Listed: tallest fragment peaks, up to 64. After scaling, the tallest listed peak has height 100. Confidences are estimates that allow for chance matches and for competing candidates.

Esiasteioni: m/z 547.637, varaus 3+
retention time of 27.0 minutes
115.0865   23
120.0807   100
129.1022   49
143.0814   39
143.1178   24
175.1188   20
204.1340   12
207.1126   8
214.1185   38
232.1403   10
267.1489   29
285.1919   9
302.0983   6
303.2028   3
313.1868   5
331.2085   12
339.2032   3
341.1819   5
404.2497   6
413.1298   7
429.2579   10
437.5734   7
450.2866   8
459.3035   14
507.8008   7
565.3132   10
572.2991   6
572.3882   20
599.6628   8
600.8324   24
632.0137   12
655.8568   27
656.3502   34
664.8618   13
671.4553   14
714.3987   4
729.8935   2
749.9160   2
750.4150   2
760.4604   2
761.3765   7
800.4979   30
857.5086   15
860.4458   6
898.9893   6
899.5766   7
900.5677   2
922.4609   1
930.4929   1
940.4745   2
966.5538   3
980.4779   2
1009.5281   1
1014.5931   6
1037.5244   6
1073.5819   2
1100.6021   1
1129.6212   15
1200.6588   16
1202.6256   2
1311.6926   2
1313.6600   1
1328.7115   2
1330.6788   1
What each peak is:
- 175.1188: y1
- 232.1403: y2
- 331.2085: y3
- 459.3035: y4
- 572.3882: y5
- 671.4553: y6
- 800.4979: y7
- 450.2866: y8(2+)
- 1014.5931: y9
- 507.8008: y9(2+)
- 1129.6212: y10
- 565.3132: y10(2+)
- 1200.6588: y11
- 600.8324: y11(2+)
- 1328.7115: y12
- 664.8618: y12(2+)
- 714.3987: y13(2+)
- 749.9160: y14(2+)
- 143.0814: b2
- 214.1185: b3
- 313.1868: b4
- 655.8568: b13(2+)
- 1311.6926: y12-17
- 656.3502: y12-17(2+)
- 115.0865: a2
- 285.1919: a4
- 302.0983: int. ADD
- 750.4150: y14(2+) iso1
Best hit: AAAVQADDVEVLKVGR
Confidence: 0.99
Calculated monoisotopic mass: 1639.8893 Da | Bonds covered: 14 of 15 | Source protein: Integrator complex subunit 1 (INTS1, Q8N201) | Position in protein: 683-698 | Protein's organism: Homo sapiens | Neutral mass: 1639.889 Da | Stretches of unproven order: none

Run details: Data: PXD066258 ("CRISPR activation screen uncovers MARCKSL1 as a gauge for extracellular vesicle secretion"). The sample was obtained from Homo sapiens. The sample was digested using trypsin. The peptide ions were fragmented by HCD.